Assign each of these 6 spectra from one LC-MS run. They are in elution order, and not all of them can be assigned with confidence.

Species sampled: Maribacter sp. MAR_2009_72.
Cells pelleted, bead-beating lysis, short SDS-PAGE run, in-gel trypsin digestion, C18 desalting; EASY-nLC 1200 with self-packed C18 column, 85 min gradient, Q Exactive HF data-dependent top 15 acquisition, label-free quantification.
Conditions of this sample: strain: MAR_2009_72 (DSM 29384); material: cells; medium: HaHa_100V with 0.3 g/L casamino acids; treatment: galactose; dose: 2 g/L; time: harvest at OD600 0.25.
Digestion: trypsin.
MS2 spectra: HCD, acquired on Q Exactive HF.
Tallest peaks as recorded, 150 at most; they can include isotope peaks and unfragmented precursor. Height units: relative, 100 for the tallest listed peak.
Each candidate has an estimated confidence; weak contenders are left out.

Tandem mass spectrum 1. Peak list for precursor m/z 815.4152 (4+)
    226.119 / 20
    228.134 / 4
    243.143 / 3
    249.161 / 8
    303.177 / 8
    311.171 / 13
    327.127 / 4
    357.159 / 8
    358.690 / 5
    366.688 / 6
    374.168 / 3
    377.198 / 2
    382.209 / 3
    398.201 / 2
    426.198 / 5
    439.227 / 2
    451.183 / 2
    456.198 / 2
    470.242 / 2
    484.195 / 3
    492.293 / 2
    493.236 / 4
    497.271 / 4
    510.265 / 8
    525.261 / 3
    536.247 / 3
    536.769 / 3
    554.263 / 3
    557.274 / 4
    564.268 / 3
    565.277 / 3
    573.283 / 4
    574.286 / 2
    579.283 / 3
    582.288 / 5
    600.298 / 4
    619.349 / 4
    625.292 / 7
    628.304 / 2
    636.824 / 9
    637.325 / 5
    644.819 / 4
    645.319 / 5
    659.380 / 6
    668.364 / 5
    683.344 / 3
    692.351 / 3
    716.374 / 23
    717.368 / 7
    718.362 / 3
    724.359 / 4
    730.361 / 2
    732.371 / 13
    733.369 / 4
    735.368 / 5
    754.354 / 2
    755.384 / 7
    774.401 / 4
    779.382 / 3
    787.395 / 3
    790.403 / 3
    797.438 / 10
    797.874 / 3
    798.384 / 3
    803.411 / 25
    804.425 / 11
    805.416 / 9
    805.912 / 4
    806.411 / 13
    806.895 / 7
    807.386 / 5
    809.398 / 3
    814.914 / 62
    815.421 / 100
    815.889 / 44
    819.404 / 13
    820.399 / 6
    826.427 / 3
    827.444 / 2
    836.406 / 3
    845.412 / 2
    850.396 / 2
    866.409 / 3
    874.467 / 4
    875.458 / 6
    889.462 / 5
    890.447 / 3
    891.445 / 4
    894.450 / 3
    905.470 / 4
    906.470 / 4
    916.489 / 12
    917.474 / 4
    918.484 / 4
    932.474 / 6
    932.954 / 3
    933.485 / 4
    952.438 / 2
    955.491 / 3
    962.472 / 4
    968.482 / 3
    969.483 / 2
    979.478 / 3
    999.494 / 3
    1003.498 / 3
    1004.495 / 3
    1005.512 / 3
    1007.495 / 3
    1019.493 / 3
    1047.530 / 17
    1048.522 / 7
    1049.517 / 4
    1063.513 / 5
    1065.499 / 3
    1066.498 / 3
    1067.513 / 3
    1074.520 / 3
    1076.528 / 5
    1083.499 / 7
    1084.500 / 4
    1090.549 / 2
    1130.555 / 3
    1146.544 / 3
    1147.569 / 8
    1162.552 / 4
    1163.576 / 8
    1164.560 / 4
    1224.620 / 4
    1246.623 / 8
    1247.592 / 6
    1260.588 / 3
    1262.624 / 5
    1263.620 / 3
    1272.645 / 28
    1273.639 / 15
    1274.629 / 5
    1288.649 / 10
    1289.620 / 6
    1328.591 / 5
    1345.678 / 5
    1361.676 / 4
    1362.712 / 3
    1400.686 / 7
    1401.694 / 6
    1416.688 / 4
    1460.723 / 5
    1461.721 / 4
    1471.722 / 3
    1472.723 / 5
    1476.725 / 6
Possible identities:
* KTTM(ox)TLNVNSGVVDPNVAGAPQMLSPLEMAR isolated at M+1 (confidence 85%)
* other (confidence 15%)
PTMs: oxidation on M4; Theoretical neutral mass: 3256.6254 Da
Matched peaks: 377.20 y3, 716.37 y6, 358.69 y6^2, 803.41 y7, 916.49 y8, 1047.53 y9, 1272.65 y11, 636.82 y11^2, 1400.69 y13, 1471.72 y14, 891.45 y17^2, 1076.53 y21^2, 579.28 b5, 806.41 b7, 905.47 b8, 510.27 b9^2, 1163.58 b11, 582.29 b11^2, 1262.62 b12, 1476.73 b14, 787.40 b15^2, 628.30 y11-NH3^2, 692.35 y13-NH3^2, 1146.54 b11-NH3, 573.28 b11-H2O^2, 730.36 b14-NH3^2, 1162.55 b23-H2O^2, 226.12 internal-GAP, 228.13 internal-VAG, 311.17 internal-PNV, 327.13 internal-DPN, 357.16 internal-PQM, 382.21 internal-PNVA, 426.20 internal-VDPN, 439.23 internal-PNVAG, 451.18 internal-TTM(ox)T, 470.24 internal-PQML, 557.27 internal-PQMLS, 637.33 y11^2 M+1, 906.47 b8 M+1, 1263.62 b12 M+1, 1273.64 y11 M+1, 1401.69 y13 M+1, 1472.72 y14 M+1

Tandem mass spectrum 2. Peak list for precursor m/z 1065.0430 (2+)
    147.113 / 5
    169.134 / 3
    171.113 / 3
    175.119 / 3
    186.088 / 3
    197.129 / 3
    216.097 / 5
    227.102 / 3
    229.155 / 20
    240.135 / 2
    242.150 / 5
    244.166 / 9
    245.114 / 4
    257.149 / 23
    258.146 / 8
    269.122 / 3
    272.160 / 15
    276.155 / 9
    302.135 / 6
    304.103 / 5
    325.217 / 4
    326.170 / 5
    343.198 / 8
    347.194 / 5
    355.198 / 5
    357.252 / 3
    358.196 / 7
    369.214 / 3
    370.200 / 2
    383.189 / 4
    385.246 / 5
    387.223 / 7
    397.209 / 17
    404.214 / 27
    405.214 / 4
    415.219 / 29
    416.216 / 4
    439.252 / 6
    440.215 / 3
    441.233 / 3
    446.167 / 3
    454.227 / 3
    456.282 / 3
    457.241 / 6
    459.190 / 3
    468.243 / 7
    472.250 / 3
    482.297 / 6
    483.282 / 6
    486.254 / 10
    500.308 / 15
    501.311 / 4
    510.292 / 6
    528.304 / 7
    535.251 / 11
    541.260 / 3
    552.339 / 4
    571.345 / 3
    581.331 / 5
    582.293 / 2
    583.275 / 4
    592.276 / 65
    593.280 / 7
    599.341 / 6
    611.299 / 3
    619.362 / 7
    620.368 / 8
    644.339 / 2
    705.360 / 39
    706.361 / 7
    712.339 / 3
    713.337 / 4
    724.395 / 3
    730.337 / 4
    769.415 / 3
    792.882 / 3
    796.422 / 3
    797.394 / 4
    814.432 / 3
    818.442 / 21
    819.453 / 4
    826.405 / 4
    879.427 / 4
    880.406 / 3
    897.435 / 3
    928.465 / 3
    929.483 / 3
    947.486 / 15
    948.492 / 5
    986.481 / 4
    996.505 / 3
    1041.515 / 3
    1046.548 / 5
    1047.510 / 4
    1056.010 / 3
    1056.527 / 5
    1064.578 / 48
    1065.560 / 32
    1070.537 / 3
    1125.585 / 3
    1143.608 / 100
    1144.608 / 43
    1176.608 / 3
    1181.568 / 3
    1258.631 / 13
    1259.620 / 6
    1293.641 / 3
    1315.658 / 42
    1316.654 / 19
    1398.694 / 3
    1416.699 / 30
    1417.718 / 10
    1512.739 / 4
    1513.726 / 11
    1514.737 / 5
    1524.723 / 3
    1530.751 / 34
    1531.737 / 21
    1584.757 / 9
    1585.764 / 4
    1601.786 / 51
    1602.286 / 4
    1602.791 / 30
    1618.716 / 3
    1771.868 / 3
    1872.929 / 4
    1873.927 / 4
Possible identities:
* IE(me)TGIANTGDPVEIIGMGAEK (confidence 90%)
PTMs: methylation on E2; Theoretical neutral mass: 2128.0722 Da
Matched peaks: 147.11 y1, 276.16 y2, 347.19 y3, 404.21 y4, 535.25 y5, 592.28 y6, 705.36 y7, 818.44 y8, 947.49 y9, 1046.55 y10, 1143.61 y11, 1258.63 y12, 1315.66 y13, 1416.70 y14, 1530.75 y15, 1601.79 y16, 1771.87 y18, 1872.93 y19, 257.15 b2, 358.20 b3, 415.22 b4, 528.30 b5, 599.34 b6, 814.43 b8, 986.48 b10, 258.15 y2-H2O, 929.48 y9-H2O, 1125.59 y11-H2O, 1398.69 y14-H2O, 1512.74 y15-H2O, 1513.73 y15-NH3, 1584.76 y16-NH3, 792.88 y16-NH3^2, 928.47 y19-NH3^2, 397.21 b4-H2O, 510.29 b5-H2O, 581.33 b6-H2O, 796.42 b8-H2O, 797.39 b8-NH3, 1293.64 b13-H2O, 229.16 a2, 387.22 a4, 500.31 a5, 571.35 a6, 1056.53 precursor-NH3^2, 169.13 internal-PV-CO, 171.11 internal-GI, 186.09 internal-AN, 197.13 internal-PV, 216.10 internal-NT, 227.10 internal-E(me)T-H2O, 242.15 internal-GIA, 245.11 internal-E(me)T, 272.16 internal-TGI, 302.14 internal-E(me)TG, 326.17 internal-PVE, 343.20 internal-TGIA, 439.25 internal-PVEI, 552.34 internal-PVEII, 405.21 y4 M+1, 501.31 a5 M+1, 593.28 y6 M+1, 706.36 y7 M+1, 948.49 y9 M+1, 1144.61 y11 M+1, 1316.65 y13 M+1, 1514.74 y15-NH3 M+1, 1585.76 y16-NH3 M+1, 1602.79 y16 M+1, 1873.93 y19 M+1

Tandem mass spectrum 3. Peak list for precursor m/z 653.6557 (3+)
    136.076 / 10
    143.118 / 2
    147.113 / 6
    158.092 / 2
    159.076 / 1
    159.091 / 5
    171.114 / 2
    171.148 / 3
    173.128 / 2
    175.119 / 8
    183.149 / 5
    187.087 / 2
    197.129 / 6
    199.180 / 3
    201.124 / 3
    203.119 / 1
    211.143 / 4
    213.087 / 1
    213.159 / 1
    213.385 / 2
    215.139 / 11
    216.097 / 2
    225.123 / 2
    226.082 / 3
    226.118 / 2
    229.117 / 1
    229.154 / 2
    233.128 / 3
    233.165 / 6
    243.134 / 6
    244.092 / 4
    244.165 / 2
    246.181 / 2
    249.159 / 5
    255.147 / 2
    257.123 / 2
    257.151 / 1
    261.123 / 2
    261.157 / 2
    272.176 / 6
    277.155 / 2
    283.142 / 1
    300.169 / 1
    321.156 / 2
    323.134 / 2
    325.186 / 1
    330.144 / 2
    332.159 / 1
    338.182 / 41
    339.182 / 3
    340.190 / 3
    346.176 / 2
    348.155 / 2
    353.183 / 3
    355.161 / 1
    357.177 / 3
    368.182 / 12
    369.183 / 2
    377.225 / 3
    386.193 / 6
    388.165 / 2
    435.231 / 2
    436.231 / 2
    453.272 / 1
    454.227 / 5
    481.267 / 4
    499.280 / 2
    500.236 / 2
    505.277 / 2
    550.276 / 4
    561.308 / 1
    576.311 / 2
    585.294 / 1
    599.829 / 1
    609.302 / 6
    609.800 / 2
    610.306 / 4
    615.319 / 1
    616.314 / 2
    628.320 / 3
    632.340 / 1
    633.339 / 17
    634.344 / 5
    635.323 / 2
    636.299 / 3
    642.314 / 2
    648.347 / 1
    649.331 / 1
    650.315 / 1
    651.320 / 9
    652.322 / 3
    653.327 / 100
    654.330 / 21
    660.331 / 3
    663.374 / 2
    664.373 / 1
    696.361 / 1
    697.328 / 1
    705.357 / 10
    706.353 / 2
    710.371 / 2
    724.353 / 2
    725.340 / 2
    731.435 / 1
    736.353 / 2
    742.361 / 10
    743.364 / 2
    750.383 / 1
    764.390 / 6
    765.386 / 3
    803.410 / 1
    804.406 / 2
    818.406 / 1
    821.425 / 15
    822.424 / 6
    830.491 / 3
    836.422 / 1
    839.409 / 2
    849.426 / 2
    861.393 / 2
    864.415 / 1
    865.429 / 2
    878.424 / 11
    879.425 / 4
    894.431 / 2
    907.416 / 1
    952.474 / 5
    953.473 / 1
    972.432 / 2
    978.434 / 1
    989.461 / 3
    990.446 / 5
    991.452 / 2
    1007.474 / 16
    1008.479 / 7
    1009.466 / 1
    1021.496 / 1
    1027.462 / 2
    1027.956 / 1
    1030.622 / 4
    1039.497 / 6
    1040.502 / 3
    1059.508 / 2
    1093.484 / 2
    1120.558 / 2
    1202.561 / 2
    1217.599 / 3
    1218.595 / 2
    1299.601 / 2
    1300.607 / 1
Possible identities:
* EIE(me)LENPLENMGAQMVK (confidence 90%)
PTMs: methylation on E3; Theoretical neutral mass: 1957.9489 Da
Matched peaks: 147.11 y1, 246.18 y2, 377.23 y3, 505.28 y4, 576.31 y5, 633.34 y6, 764.39 y7, 878.42 y8, 1007.47 y9, 1120.56 y10, 1217.60 y11, 609.30 y11^2, 243.13 b2, 386.19 b3, 499.28 b4, 628.32 b5, 742.36 b6, 839.41 b7, 229.15 y2-NH3, 616.31 y6-NH3, 861.39 y8-NH3, 989.46 y9-H2O, 990.45 y9-NH3, 225.12 b2-H2O, 368.18 b3-H2O, 481.27 b4-H2O, 724.35 b6-H2O, 725.34 b6-NH3, 215.14 a2, 257.12 internal-GAQ, 325.19 internal-NPL, 357.18 internal-LEN, 388.17 internal-MGAQ, 454.23 internal-LENP, 500.24 internal-E(me)LEN, 369.18 b3-H2O M+1, 609.80 y11^2 M+1, 634.34 y6 M+1, 743.36 b6 M+1, 765.39 y7 M+1, 879.43 y8 M+1, 991.45 y9-NH3 M+1, 1008.48 y9 M+1, 1218.60 y11 M+1

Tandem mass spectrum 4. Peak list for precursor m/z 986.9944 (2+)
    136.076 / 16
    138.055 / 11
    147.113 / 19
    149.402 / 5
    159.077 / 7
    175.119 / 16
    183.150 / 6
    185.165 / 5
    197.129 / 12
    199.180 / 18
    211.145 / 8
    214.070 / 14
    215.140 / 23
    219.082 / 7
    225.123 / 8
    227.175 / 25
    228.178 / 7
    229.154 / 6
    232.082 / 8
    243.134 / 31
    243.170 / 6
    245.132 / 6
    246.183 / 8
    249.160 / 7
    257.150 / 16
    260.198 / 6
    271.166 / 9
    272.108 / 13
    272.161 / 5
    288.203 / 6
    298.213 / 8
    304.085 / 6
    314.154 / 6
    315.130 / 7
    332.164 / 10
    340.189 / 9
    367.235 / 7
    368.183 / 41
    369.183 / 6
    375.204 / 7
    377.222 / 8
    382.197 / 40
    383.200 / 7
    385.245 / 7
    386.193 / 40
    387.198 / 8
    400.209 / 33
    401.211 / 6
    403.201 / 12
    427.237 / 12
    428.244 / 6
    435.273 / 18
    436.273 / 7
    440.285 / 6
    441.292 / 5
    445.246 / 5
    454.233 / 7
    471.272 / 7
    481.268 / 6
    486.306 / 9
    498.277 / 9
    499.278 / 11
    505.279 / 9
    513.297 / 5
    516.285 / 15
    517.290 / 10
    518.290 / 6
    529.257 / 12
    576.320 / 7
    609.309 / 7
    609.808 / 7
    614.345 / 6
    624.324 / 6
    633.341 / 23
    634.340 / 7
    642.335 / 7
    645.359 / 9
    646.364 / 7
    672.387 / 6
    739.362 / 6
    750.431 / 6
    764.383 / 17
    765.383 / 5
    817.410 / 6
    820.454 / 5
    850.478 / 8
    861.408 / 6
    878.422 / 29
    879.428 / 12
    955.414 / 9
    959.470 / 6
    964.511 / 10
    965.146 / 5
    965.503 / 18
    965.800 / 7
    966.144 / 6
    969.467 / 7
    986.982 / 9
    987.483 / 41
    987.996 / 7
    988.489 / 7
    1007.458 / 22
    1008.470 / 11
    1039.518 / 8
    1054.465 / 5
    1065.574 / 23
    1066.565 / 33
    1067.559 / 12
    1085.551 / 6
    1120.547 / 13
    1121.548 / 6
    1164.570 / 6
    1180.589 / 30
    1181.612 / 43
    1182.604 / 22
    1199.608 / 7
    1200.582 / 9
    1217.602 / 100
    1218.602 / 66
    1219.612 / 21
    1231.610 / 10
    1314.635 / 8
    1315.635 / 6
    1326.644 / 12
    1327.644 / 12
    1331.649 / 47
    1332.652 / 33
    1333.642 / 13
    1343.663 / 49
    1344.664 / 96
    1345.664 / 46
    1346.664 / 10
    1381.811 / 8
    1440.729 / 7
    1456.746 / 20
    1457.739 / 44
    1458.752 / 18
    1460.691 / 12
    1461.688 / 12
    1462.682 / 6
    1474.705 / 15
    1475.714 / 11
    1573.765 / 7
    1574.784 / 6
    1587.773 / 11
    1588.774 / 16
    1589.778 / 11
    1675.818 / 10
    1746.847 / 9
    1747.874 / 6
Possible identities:
* EIE(me)LE(me)NPLENMGAQMVK (confidence 80%)
* E(me)IELE(me)NPLENMGAQMVK (confidence 10%)
Localization is not certain.
Matched peaks for the first candidate: 147.11 y1, 246.18 y2, 377.22 y3, 505.28 y4, 576.32 y5, 633.34 y6, 764.38 y7, 878.42 y8, 1007.46 y9, 1120.55 y10, 1217.60 y11, 609.31 y11^2, 1331.65 y12, 1474.71 y13, 1587.77 y14, 243.13 b2, 386.19 b3, 499.28 b4, 642.34 b5, 229.15 y2-NH3, 861.41 y8-NH3, 1199.61 y11-H2O, 1200.58 y11-NH3, 1314.64 y12-NH3, 225.12 b2-H2O, 368.18 b3-H2O, 481.27 b4-H2O, 624.32 b5-H2O, 739.36 b6-NH3, 215.14 a2, 340.19 internal-PLE, 382.20 internal-E(me)LE(me)-H2O, 400.21 internal-E(me)LE(me), 454.23 internal-NPLE, 369.18 b3-H2O M+1, 383.20 internal-E(me)LE(me)-H2O M+1, 387.20 b3 M+1, 401.21 internal-E(me)LE(me) M+1, 609.81 y11^2 M+1, 634.34 y6 M+1, 765.38 y7 M+1, 879.43 y8 M+1, 1008.47 y9 M+1, 1121.55 y10 M+1, 1218.60 y11 M+1, 1219.61 y11 M+2, 1315.64 y12-NH3 M+1, 1332.65 y12 M+1, 1475.71 y13 M+1, 1588.77 y14 M+1, 1589.78 y14 M+2

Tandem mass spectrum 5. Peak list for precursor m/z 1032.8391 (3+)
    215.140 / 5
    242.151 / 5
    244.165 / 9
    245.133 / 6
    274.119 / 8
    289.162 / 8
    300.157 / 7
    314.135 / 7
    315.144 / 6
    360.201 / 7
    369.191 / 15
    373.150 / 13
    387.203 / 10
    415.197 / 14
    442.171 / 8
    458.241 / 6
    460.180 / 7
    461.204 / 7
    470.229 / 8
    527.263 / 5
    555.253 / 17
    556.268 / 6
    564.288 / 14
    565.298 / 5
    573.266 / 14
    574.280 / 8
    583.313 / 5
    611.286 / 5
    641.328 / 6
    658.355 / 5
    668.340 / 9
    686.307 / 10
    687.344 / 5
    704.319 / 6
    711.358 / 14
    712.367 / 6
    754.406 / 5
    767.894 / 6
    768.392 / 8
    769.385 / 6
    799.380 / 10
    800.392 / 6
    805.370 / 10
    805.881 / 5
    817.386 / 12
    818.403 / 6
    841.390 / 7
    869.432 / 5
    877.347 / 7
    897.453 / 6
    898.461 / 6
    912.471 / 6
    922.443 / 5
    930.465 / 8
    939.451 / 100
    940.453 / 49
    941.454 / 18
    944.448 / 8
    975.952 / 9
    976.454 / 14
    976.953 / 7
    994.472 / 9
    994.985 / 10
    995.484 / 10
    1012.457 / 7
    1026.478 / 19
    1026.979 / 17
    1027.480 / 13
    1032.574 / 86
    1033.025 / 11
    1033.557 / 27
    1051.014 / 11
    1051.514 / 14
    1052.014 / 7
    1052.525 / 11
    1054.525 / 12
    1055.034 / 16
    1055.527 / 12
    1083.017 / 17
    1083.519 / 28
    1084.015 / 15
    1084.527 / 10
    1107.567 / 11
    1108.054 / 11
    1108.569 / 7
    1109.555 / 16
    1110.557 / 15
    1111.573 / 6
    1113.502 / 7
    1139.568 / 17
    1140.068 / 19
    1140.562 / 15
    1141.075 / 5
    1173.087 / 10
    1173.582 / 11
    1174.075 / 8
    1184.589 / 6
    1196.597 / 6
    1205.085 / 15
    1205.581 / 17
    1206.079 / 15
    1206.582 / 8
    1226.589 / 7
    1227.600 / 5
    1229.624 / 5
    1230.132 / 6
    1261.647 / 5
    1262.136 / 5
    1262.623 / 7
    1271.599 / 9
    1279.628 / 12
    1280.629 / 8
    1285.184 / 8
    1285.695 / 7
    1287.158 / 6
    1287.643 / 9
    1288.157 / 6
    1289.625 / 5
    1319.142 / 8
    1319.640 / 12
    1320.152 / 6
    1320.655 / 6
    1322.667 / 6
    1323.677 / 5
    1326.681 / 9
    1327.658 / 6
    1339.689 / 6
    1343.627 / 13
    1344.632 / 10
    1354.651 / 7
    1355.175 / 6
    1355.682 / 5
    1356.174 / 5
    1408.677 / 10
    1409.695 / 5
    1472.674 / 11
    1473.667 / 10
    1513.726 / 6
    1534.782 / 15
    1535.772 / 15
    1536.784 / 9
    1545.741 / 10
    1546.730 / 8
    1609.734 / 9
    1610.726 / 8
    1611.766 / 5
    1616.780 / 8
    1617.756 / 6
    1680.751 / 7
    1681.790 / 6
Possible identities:
* LSWADLMILTGNVAHESM(ox)GLPMFGFAGGR isolated at M+2 (confidence 99%)
PTMs: oxidation on M18; Theoretical neutral mass: 3093.4875 Da
Matched peaks: 289.16 y3, 360.20 y4, 564.29 y6, 711.36 y7, 939.45 y9, 470.23 y9^2, 1109.56 y11, 1343.63 y13, 1472.67 y14, 1609.73 y15, 805.37 y15^2, 1680.75 y16, 975.95 y19^2, 1026.48 y20^2, 1083.02 y21^2, 1139.57 y22^2, 1205.09 y23^2, 1319.14 y25^2, 1354.65 y26^2, 994.47 y28^3, 387.20 b3, 458.24 b4, 573.27 b5, 817.39 b7, 930.47 b8, 1279.63 y13-CH4SO, 1408.68 y14-CH4SO, 1051.01 y21-CH4SO^2, 1107.57 y22-CH4SO^2, 1173.09 y23-CH4SO^2, 369.19 b3-H2O, 555.25 b5-H2O, 668.34 b6-H2O, 799.38 b7-H2O, 912.47 b8-H2O, 215.14 internal-LT, 245.13 internal-LM, 274.12 internal-SW, 300.16 internal-ADL, 373.15 internal-WAD, 460.18 internal-SWAD, 712.37 y7 M+1, 940.45 y9 M+1, 941.45 y9 M+2, 976.45 y19^2 M+1, 976.95 y19^2 M+2, 1026.98 y20^2 M+1, 1027.48 y20^2 M+2, 1051.51 y21-CH4SO^2 M+1, 1052.01 y21-CH4SO^2 M+2, 1083.52 y21^2 M+1, 1084.02 y21^2 M+2, 1110.56 y11 M+1, 1140.07 y22^2 M+1, 1140.56 y22^2 M+2, 1173.58 y23-CH4SO^2 M+1, 1174.08 y23-CH4SO^2 M+2, 1205.58 y23^2 M+1, 1206.08 y23^2 M+2, 1206.58 y23^2 M+3, 1280.63 y13-CH4SO M+1, 1319.64 y25^2 M+1, 1320.15 y25^2 M+2, 1320.66 y25^2 M+3, 1344.63 y13 M+1, 1473.67 y14 M+1, 1610.73 y15 M+1

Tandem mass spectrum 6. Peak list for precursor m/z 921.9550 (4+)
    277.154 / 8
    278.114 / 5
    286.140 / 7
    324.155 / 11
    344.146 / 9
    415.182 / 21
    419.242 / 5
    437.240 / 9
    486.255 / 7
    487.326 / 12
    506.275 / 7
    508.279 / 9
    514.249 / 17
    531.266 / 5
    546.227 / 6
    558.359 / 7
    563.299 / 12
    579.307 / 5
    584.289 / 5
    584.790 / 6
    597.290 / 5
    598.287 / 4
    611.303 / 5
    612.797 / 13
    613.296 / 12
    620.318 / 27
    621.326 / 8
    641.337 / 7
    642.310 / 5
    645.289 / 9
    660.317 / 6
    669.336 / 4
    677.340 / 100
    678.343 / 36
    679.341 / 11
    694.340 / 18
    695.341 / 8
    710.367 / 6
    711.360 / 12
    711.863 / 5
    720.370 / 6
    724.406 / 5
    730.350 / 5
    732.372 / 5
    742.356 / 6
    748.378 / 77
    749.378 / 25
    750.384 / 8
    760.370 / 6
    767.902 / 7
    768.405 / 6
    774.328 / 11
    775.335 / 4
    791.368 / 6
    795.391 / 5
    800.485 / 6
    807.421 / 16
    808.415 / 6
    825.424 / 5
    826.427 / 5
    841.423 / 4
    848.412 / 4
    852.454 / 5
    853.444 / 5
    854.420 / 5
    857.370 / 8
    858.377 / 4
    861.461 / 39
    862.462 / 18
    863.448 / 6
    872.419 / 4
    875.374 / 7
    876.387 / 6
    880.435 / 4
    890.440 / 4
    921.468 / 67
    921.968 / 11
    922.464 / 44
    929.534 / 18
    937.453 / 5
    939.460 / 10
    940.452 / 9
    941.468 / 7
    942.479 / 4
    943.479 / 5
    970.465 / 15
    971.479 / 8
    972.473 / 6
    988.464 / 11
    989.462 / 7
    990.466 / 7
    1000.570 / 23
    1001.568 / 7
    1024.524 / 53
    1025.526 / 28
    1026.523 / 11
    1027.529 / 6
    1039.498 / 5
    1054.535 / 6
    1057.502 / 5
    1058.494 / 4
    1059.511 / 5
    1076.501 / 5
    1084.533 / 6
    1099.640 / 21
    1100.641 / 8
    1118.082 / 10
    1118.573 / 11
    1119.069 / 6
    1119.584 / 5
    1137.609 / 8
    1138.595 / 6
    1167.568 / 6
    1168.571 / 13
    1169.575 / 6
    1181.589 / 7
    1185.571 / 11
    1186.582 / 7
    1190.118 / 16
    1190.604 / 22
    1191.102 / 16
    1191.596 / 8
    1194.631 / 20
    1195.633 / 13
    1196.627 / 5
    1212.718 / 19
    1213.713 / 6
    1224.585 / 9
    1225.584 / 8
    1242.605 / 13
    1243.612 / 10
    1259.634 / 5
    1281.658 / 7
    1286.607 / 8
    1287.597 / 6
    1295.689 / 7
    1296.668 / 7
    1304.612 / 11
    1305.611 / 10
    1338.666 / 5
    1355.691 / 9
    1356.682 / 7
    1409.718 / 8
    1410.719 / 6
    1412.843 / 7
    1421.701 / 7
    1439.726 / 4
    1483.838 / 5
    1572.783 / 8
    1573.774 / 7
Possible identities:
* VEDAVMETLSQTPPELAADIYNTGIYLAGGGSMLR isolated at M+2 (confidence 95%)
PTMs: none; Theoretical neutral mass: 3681.7906 Da
Matched peaks: 419.24 y3, 506.28 y4, 563.30 y5, 620.32 y6, 677.34 y7, 748.38 y8, 861.46 y9, 1024.52 y10, 1137.61 y11, 1194.63 y12, 1295.69 y13, 1409.72 y14, 1572.78 y15, 344.15 b3, 415.18 b4, 514.25 b5, 645.29 b6, 774.33 b7, 875.37 b8, 988.46 b9, 1304.61 b12, 660.32 y7-NH3, 1084.53 y21-NH3^2, 1181.59 y23-NH3^2, 857.37 b8-H2O, 970.47 b9-H2O, 486.26 a5, 277.15 internal-IY, 278.11 internal-YN, 286.14 internal-DAV, 324.16 internal-PPE, 437.24 internal-PPEL, 508.28 internal-PPELA, 597.29 internal-PELAAD, 621.33 y6 M+1, 678.34 y7 M+1, 679.34 y7 M+2, 749.38 y8 M+1, 750.38 y8 M+2, 775.34 b7 M+1, 858.38 b8-H2O M+1, 862.46 y9 M+1, 989.46 b9 M+1, 990.47 b9 M+2, 1025.53 y10 M+1, 1026.52 y10 M+2, 1027.53 y10 M+3, 1195.63 y12 M+1, 1196.63 y12 M+2, 1305.61 b12 M+1, 1410.72 y14 M+1, 1573.77 y15 M+1